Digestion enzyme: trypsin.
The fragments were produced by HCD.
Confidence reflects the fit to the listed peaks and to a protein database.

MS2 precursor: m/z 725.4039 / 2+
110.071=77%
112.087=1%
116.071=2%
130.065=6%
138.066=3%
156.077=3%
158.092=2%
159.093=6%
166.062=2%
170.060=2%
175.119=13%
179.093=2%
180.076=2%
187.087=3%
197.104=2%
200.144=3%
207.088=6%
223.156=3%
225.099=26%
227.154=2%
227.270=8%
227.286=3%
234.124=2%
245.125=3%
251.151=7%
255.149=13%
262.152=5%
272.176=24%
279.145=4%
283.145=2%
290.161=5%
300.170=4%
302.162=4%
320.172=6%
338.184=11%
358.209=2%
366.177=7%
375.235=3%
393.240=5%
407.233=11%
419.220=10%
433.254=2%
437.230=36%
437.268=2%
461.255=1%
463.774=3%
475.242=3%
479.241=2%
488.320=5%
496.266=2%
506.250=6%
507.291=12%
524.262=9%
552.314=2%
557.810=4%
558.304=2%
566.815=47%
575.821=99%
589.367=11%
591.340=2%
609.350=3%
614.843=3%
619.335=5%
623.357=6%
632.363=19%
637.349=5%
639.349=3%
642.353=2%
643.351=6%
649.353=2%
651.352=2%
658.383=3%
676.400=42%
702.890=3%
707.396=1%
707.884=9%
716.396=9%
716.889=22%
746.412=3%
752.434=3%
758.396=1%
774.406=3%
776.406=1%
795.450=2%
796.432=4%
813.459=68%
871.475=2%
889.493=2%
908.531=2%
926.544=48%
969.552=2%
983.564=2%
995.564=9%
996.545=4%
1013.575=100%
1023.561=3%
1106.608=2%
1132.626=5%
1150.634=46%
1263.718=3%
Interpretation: WLHSLHSTLLSR
Confidence: 0.99
Alternative assignments: none close
Modifications: none | Molecular formula: C66H104N20O17 | Monoisotopic mass: 1448.7888 Da | Error: +3.0 ppm | Share of listed intensity explained: 85% | Residues the ladder does not order: none
Fragment assignments: 110.071 imm. H, 112.087 imm. R-NH3, 158.092 y1-NH3+, 159.093 imm. W, 175.119 y1+, 197.104 HS-CO internal, 207.088 HS-H2O internal, 223.156 LH-CO internal, 225.099 HS internal, 245.125 y2-NH3+, 251.151 LH internal, 262.152 y2+, 272.176 a2+, 300.170 b2+, 320.172 LHS-H2O internal, 338.184 LHS internal, 358.209 y3-NH3+, 375.235 y3+, 407.233 y7++, 419.220 b3-H2O+, 437.230 b3+, 463.774 y8++, 475.242 HSLH internal, 488.320 y4+, 496.266 a4+, 506.250 b4-H2O+, 507.291 y9++, 524.262 b4+, 566.815 y10-H2O++, 575.821 y10++, 589.367 y5+, 609.350 a5+, 619.335 b5-H2O+, 623.357 y11-H2O++, 632.363 y11++, 637.349 b5+, 658.383 y6-H2O+, 676.400 y6+, 716.396 p-H2O++, 716.889 p-NH3++, 746.412 a6+, 774.406 b6+, 795.450 y7-H2O+, 796.432 y7-NH3+, 813.459 y7+, 908.531 y8-H2O+, 926.544 y8+, 995.564 y9-H2O+, 996.545 y9-NH3+, 1013.575 y9+, 1132.626 y10-H2O+, 1150.634 y10+, 1263.718 y11+